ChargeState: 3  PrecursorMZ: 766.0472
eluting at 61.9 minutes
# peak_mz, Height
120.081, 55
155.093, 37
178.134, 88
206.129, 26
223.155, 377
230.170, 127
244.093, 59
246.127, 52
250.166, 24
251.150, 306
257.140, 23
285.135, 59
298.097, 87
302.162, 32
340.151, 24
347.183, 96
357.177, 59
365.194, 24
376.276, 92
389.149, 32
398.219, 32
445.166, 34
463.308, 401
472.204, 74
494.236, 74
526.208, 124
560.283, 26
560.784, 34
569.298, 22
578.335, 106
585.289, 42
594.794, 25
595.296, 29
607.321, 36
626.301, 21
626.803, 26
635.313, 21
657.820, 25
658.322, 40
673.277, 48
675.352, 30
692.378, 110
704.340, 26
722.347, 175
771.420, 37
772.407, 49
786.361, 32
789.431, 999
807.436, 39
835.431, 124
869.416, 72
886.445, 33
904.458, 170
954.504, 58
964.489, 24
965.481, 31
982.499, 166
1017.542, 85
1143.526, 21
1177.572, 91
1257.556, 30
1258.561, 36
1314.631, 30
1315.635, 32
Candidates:
1. HLNEIDLFHC[Carbamidomethyl]IDPNDSK[TMT6plex] (prob. 99%)
Chemical formula: C97[13C]4H155N26[15N]O32S; Precursor mass error: +1.8 ppm; Matched intensity: 87%; From protein: Prostaglandin E synthase 3 (Ptges3, Q9R0Q7); Position in protein: 49-65; Taxon: Mus musculus; Measured neutral mass: 2295.120 Da
Identified fragments: 789.431 (y5) | 463.308 (y2) | 223.155 (a2) | 251.150 (b2) | 722.347 (b6) | 904.458 (y6) | 982.499 (b8) | 230.170 (whole tag) | 835.431 (b7) | 526.208 (int. HC[Carbamidomethyl]ID) | 692.378 (y4) | 578.335 (y3) | 347.183 (b3-H2O) | 376.276 (y1) | 1177.572 (y8) | 298.097 (int. HC[Carbamidomethyl]) | 1017.542 (y7) | 494.236 (b4) | 472.204 (int. NEID) | 357.177 (int. LNE) | 244.093 (int. NE) | 285.135 (int. FH) | 954.504 (a8) | 120.081 (immonium F) | 772.407 (y5-NH3) | 658.322 (y9²⁺ M+1) | 807.436 (a7) | 771.420 (y5-H2O) | 607.321 (b5) | 445.166 (int. FHC[Carbamidomethyl]) | 560.784 (b9²⁺ M+1) | 886.445 (y6-H2O) | 398.219 (int. LFH) | 1315.635 (y9 M+1) | 389.149 (int. C[Carbamidomethyl]ID) | 965.481 (b8-NH3) | 1314.631 (y9) | 675.352 (y4-NH3) | 704.340 (b6-H2O) | 560.283 (b9²⁺) | 657.820 (y9²⁺) | 365.194 (b3) | 964.489 (b8-H2O) | 257.140 (int. FH-CO)

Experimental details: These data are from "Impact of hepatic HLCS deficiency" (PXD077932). Origin (species): Mus musculus. Enzyme used for proteolysis: trypsin. Instrument = Orbitrap Fusion Lumos; fragmentation = HCD.